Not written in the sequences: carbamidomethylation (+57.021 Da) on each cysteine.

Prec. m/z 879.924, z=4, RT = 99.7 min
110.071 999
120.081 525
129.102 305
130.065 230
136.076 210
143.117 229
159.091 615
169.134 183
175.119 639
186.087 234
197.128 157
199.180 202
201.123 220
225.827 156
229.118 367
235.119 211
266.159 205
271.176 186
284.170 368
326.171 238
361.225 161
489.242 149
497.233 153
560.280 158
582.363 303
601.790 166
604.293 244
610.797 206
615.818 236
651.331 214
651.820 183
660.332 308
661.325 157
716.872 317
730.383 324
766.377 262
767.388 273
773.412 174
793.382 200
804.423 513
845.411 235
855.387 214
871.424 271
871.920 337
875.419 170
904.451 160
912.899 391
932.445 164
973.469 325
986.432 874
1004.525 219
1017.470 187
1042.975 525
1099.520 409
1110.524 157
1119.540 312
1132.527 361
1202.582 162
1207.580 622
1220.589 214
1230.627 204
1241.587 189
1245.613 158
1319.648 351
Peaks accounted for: 175.12 -> y1+ +R | 489.24 -> y4+ +AQD | 730.38 -> y6+ +LQ | 845.41 -> y7+ +D | 973.47 -> y8+ +Q | 1110.52 -> y9+ +H | 1207.58 -> y10+ +P | 604.29 -> y10++ | 855.39 -> y14++ | 912.90 -> y15++ +D | 986.43 -> y16++ +F | 1042.98 -> y17++ +I | 1099.52 -> y18++ +I | 766.38 -> y19+++ +V | 186.09 -> b3+ +AGG | 1119.54 -> b12+ | 1220.59 -> b13+ +T | 1319.65 -> b14+ +V | 1202.58 -> b13-H2O+ | 875.42 -> precursor-H2O++++ | 201.12 -> internal TV | 229.12 -> internal DL | 235.12 -> internal PH | 110.07 -> Imm-H | 120.08 -> Imm-F | 159.09 -> Imm-W
Putative peptide: AGGLGLNLQSADTVIIFDSDWNPHQDLQAQDR plus a sodium ion in place of a proton (+21.982 Da), site not determined
Posterior probability: 0.90
From protein: SWI/SNF-related matrix-associated actin-dependent regulator of chromatin subfamily A member 4 (SMARCA4, P51532)

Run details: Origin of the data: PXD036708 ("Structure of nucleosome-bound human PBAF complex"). Origin (species): Homo sapiens. Enzyme used for proteolysis: trypsin. The fragmentation method was HCD, and the measurements were made on Q Exactive.